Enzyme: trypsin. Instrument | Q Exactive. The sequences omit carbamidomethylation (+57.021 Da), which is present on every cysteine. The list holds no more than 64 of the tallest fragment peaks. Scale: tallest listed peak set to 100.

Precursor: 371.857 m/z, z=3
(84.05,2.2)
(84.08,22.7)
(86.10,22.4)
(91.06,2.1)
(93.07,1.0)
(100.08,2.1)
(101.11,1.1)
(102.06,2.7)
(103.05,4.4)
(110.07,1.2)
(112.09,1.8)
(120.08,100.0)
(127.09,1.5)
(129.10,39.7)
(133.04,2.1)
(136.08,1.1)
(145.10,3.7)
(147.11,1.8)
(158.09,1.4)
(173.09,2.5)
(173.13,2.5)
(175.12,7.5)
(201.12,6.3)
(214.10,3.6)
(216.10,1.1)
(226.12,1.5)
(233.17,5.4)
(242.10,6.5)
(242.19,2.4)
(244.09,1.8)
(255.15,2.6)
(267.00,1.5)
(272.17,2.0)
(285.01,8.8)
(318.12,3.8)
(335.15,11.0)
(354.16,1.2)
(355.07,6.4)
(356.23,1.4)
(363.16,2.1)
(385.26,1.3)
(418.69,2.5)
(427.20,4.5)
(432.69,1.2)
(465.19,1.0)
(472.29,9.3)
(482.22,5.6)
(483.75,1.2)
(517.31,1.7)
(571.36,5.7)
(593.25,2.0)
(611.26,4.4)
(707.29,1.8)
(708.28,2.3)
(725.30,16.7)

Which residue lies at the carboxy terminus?
R, that is, arginine.

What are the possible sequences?
FLKNEFCR
Confidence: 99%
Competing matches: none close

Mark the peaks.
| m/z | ion |
|---|---|
| 175.12 | y1 |
| 335.15 | y2 |
| 482.22 | y3 |
| 611.26 | y4 |
| 725.30 | y5 |
| 427.20 | y6^2 |
| 483.75 | y7^2 |
| 158.09 | y1-NH3 |
| 318.12 | y2-NH3 |
| 465.19 | y3-NH3 |
| 593.25 | y4-H2O |
| 707.29 | y5-H2O |
| 708.28 | y5-NH3 |
| 418.69 | y6-NH3^2 |
| 233.17 | a2 |
| 216.10 | NE-CO internal |
| 242.19 | LK internal |
| 244.09 | NE internal |
| 356.23 | LKN internal |
| 84.05 | imm(E-H2O) |
| 84.08 | imm(K-NH3) |
| 86.10 | imm(L/I) |
| 101.11 | imm(K) |
| 102.06 | imm(E) |
| 112.09 | imm(R-NH3) |
| 120.08 | imm(F) |
| 133.04 | imm(C(cam)) |

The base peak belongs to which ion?
Peak at m/z 120.08, assigned imm(F): the immonium ion of phenylalanine.